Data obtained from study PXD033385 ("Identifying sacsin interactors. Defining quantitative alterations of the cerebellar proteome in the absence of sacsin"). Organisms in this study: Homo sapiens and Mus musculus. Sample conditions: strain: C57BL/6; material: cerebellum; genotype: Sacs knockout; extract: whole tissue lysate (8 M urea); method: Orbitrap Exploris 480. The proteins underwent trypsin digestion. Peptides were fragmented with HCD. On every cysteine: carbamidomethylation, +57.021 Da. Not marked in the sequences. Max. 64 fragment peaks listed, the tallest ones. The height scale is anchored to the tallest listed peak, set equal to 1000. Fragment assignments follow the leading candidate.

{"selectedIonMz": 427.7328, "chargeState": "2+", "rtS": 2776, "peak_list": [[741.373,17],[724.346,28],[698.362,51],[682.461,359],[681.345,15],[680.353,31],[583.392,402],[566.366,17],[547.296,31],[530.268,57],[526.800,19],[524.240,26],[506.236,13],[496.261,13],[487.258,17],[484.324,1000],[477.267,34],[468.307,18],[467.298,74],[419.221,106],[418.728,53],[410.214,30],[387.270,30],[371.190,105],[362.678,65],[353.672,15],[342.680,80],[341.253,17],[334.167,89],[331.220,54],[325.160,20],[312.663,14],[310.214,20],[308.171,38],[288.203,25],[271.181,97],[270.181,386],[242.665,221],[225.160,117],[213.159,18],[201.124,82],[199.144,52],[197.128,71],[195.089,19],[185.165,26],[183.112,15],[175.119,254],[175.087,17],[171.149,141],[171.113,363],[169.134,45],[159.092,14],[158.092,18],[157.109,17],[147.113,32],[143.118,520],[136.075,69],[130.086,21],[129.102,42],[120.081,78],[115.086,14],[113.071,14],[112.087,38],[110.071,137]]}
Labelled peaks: {"y1 +R": 175.119, "y2 +R": 331.220, "y4 +SE": 547.296, "y5++ +H": 342.680, "y6 +G": 741.373, "y6++": 371.190, "b2 +LG": 171.113, "b3 +H": 308.171, "b6 +SER": 680.353, "y1-H2O": 157.109, "y1-NH3": 158.092, "y4-NH3": 530.268, "y5-NH3++": 334.167, "y6-NH3": 724.346, "y6-NH3++": 362.678, "b5-H2O": 506.236, "a2": 143.118, "parent-H2O++": 418.728, "parent-NH3++": 419.221, "imm H": 110.071, "imm R-NH3": 112.087}
Rank 1: LGHSERR
Est. probability: 95%
Alternatives: n/a
Modified residues: none; Formula: C34H59N15O11; Calculated monoisotopic mass: 853.4518 Da; Precursor mass error: -0.9 ppm; Intensity explained: 36%; Bonds covered: 5 of 6; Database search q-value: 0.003; Measured neutral mass: 853.451 Da; Order taken from the database: S4-E5